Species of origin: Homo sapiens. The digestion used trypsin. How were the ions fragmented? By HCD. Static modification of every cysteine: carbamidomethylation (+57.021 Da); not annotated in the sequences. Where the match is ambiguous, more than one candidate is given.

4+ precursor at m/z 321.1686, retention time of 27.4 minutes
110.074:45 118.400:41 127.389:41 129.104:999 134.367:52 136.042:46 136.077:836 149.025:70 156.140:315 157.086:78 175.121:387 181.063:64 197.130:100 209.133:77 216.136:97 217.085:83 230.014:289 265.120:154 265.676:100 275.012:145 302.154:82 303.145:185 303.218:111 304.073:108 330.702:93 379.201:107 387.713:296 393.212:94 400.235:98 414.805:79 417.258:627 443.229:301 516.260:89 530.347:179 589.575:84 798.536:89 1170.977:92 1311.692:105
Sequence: SKYEDEINKR
Estimated confidence: 0.99
Modifications: none
Intensity explained: 47%
Protein match: Keratin, type II cytoskeletal 1b (KRT77, Q7Z794)
Protein positions: 252-261
Species: Homo sapiens
Order not fixed by the main ion series: S1-K2, D5-E6
Assigned peaks: imm(Y) at 136.077, y1 at 175.121, y3++ at 209.133, b2 at 216.136, y4++ at 265.676, y2 at 303.218, b3 at 379.201, y6++ at 387.713, y3-NH3 at 400.235, y3 at 417.258, y7-H2O++ at 443.229, y4 at 530.347